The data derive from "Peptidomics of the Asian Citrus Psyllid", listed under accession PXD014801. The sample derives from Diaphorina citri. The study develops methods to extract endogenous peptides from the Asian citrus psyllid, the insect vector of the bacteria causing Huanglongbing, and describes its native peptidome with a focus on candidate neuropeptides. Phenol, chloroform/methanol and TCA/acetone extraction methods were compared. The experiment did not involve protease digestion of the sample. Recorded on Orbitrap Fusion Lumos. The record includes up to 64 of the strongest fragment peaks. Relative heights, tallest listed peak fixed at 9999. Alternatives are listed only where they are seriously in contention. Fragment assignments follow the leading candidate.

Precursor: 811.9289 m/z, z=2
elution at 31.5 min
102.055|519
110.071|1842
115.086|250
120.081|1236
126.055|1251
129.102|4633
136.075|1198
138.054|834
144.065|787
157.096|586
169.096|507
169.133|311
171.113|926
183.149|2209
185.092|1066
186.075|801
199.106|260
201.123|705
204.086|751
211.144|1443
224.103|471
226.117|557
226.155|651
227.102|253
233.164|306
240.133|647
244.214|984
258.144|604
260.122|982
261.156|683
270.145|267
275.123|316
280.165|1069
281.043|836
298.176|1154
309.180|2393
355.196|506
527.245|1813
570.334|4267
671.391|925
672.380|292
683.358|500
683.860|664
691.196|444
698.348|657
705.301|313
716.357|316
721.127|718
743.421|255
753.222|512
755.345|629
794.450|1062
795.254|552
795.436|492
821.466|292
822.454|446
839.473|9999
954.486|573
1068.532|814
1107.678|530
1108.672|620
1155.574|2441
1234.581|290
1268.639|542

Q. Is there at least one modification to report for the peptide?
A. No reportable modification.

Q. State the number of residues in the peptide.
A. 16 residues.

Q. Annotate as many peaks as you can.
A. y5 = 570.33; y8 = 839.47; y10 = 1068.53; y11 = 1155.57; y13^2+ = 683.36; b2 = 171.11; b3 = 258.14; b4 = 355.20; y8-18 = 821.47; y8-17 = 822.45; b3-18 = 240.13; internal PAT = 270.15; internal SPL-18 = 280.17; internal SPL = 298.18; internal PLSND = 527.25; y13^2+ M+1 = 683.86

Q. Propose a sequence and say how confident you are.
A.
1. LGSPLSNDPATPNRLA: firm, 99%

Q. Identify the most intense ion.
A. The identity of the m/z 839.473 peak is y8: the last 8 residues (PATPNRLA), charge 1+.

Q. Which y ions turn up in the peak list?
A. y5, y8, y10, y11 and y13.

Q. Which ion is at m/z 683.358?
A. m/z 683.358 is labelled y13^2+, which refers to the last 13 residues (PLSNDPATPNRLA), charge 2+.